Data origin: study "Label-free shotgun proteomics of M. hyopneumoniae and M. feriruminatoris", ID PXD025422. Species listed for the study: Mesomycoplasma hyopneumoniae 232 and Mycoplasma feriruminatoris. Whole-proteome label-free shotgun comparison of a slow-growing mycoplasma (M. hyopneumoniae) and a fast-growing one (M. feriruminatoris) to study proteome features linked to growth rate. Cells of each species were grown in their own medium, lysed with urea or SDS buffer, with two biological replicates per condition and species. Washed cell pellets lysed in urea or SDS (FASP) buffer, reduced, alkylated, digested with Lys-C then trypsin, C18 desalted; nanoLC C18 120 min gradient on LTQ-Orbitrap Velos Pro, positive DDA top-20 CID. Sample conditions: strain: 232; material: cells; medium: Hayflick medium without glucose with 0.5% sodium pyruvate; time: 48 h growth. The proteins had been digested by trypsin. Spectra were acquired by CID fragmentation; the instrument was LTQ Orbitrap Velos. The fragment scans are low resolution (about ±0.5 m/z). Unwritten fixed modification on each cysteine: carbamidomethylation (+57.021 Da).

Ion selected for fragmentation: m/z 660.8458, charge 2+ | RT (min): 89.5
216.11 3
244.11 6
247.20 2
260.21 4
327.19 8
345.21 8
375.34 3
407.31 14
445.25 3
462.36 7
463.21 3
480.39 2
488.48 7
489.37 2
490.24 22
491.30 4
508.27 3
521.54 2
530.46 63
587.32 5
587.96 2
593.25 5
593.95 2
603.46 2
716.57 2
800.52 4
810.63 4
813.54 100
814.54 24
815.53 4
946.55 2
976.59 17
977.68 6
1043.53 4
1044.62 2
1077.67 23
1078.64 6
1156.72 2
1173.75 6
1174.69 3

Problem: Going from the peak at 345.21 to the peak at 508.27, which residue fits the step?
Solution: Gap 163.06: tyrosine (Y), residue mass 163.06.

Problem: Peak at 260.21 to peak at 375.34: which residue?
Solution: Taking the difference yields 115.13, in agreement with aspartate (D), residue mass 115.03.

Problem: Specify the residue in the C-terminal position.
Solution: K (lysine).

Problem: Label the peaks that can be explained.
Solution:
* 216.11 = a2
* 244.11 = b2
* 260.21 = y2
* 327.19 = b3-18
* 345.21 = b3
* 375.34 = y3
* 407.31 = y7^2
* 488.48 = y4
* 489.37 = y4 iso1
* 490.24 = b4-18
* 491.30 = b4-18 iso1
* 508.27 = b4
* 530.46 = y9-18^2
* 587.32 = b5-18
* 603.46 = y5
* 813.54 = y7
* 814.54 = y7 iso1
* 946.55 = b8
* 976.59 = y8
* 977.68 = y8 iso1
* 1043.53 = b9-18
* 1044.62 = b9-18 iso1
* 1077.67 = y9
* 1078.64 = y9 iso1

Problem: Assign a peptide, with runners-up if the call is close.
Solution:
1. GWTYPIDIDIK, probability 0.99